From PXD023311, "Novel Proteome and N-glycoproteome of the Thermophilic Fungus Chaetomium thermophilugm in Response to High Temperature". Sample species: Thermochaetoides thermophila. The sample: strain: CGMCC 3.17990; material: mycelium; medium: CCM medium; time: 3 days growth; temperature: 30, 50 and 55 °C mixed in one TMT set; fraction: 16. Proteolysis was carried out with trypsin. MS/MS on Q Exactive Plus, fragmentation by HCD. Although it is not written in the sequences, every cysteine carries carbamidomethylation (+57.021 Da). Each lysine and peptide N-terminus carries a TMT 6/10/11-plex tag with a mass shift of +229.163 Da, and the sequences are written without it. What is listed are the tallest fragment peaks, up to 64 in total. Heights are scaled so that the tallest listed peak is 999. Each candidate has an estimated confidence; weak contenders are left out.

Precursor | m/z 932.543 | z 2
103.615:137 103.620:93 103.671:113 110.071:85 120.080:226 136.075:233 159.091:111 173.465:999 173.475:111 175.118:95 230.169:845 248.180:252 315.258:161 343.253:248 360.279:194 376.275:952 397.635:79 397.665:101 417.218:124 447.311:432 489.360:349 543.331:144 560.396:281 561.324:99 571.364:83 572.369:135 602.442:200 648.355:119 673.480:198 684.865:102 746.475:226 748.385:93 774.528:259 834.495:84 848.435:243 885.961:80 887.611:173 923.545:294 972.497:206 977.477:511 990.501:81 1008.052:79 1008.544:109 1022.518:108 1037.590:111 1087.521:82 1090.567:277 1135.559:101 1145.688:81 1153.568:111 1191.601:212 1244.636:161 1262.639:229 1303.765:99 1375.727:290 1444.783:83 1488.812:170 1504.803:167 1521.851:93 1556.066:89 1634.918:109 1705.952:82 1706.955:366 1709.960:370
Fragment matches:
376.28: y1 +K
489.36: y2 +L
602.44: y3 +L
673.48: y4 +A
774.53: y5 +T
887.61: y6 +I
1145.69: y8 +EE
1303.77: y10 +SA
343.25: b1 +L
561.32: b2 +W[Dioxidation]
648.36: b3 +S
848.44: b5 +AE
977.48: b6 +E
1090.57: b7 +I
1191.60: b8 +T
1262.64: b9 +A
1375.73: b10 +L
1488.81: b11 +L
1504.80: y11-NH3
1244.64: b9-H2O
315.26: a1
923.55: prec-H2O++
159.09: imm. W
230.17: whole tag
Possible peptides:
  LW[Dioxidation]SAEEITALLK (0.90)
Mods: dioxidation on W2; Elemental formula: C80[13C]8H144N16[15N]2O25; Calculated monoisotopic mass: 1863.0759 Da; Matched intensity: 49%; Bond coverage: 11 of 11; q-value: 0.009; Protein match: Proteasome subunit alpha type (CTHT_0064110, G0SEK9)